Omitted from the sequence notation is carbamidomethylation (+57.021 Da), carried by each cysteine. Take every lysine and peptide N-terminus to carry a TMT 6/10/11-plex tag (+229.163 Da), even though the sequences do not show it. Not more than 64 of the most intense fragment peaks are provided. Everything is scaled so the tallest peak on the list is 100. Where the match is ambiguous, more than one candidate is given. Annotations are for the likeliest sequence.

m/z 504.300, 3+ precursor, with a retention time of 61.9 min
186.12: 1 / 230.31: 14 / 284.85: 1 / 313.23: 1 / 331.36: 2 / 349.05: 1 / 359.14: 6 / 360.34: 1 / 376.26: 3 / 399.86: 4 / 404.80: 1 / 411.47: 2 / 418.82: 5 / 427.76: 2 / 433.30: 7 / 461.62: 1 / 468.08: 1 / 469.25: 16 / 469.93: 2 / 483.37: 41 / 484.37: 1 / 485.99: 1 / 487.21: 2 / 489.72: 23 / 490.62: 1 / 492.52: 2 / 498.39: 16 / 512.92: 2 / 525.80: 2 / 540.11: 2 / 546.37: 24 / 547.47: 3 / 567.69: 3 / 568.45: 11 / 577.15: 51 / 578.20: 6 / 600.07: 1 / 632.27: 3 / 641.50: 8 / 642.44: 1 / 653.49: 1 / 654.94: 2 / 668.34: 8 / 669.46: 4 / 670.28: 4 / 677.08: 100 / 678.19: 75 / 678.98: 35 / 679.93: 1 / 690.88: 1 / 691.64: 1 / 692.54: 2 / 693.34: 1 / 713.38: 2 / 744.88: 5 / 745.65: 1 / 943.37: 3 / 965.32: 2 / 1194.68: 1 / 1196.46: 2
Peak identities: y8++ 577.15, b6++ 483.37, y3+ 546.37, b2-H2O+ 469.25, parent-H2O+++ 498.39, b8++ 568.45, y2+ 433.30, b1+ 359.14, y5++ 399.86, y1+ 376.26, y3+ 13C 547.47, b2+ 487.21
Peptide matches: {"EQLLTELGK plus a sodium ion in place of a proton (+21.982 Da), site not determined": "fairly confident"}
From protein: Spectrin alpha chain, erythrocytic 1 (Spta1, P08032); Precursor neutral mass: 1509.878 Da

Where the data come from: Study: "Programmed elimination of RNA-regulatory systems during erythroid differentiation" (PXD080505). Species listed for the study: Homo sapiens and Mus musculus. The sample: material: sorted blood reticulocytes; method: TMT multiplexed, SPS-MS3 with FAIMS; fraction: BPRP fraction 08. Digestion enzyme: trypsin. The spectra were recorded with CID fragmentation. Fragment masses are of low resolution, good to about 0.5 m/z.